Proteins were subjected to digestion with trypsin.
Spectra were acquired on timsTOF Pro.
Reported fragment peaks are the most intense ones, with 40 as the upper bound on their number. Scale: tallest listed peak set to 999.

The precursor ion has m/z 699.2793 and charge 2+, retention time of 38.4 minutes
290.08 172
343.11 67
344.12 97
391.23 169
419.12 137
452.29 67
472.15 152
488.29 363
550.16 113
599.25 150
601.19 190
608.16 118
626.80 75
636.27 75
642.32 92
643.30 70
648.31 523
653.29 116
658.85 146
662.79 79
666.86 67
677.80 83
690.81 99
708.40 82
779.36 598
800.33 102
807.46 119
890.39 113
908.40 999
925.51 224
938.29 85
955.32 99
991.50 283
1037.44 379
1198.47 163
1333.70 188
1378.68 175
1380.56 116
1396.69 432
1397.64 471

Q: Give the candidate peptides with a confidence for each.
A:
#1 EAC(cam)EEMC(cam)PFPK: very strong

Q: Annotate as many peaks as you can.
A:
  908.40 y7+
  779.36 y6+
  648.31 y5+
  1037.44 y8+
  488.29 y4+
  601.19 b5-H2O+
  290.08 internal C(cam)E
  391.23 y3+
  472.15 b4-H2O+
  599.25 y9++
  419.12 internal C(cam)EE
  550.16 internal C(cam)EEM
  890.39 y7-H2O+
  343.11 b3-H2O+

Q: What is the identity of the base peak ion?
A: Assignment for m/z 908.40: y7+, i.e. the last 7 residues (EMCPFPK), charge 1+.

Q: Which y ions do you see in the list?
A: y3, y4, y5, y6, y7, y8 and y9.